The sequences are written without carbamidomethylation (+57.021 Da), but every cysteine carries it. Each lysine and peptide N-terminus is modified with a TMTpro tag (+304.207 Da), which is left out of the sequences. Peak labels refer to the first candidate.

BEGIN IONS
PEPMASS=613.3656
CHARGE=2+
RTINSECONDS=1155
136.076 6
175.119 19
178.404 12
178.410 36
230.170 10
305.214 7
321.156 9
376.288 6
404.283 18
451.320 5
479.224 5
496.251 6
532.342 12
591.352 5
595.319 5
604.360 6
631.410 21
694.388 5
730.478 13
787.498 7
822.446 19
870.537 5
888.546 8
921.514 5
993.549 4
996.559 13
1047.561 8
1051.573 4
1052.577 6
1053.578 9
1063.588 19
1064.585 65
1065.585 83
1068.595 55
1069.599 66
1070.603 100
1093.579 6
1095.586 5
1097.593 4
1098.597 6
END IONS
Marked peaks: 136.076 is Imm-Y | 175.119 is y1+ | 305.214 is cleaved tag | 321.156 is y2-NH3+ | 376.288 is a1+ | 404.283 is b1+ | 479.224 is y4-NH3+ | 496.251 is y4+ | 532.342 is b2+ | 595.319 is y5+ | 604.360 is p-H2O++ | 631.410 is b3+ | 694.388 is y6+ | 730.478 is b4+ | 787.498 is b5+ | 822.446 is y7+ | 870.537 is b6-H2O+ | 888.546 is b6+
First choice: VQVVGTYR
Certainty: 99%
Other candidates: none in contention
Elemental formula: C49[13C]7H93N13[15N]2O15; Mass error: +1.3 ppm; Explained intensity: 25%; Species: Homo sapiens; Observed mass: 1224.717 Da; Order not fixed by the main ion series: none

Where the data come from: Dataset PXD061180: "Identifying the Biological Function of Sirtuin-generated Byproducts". The sample was sourced from Homo sapiens. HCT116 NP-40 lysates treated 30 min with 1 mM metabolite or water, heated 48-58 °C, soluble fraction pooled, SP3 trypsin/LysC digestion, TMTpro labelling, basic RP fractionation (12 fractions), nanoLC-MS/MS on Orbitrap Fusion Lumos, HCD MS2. Proteins were subjected to digestion with trypsin. The instrument was Orbitrap Fusion Lumos, and the fragmentation method was HCD.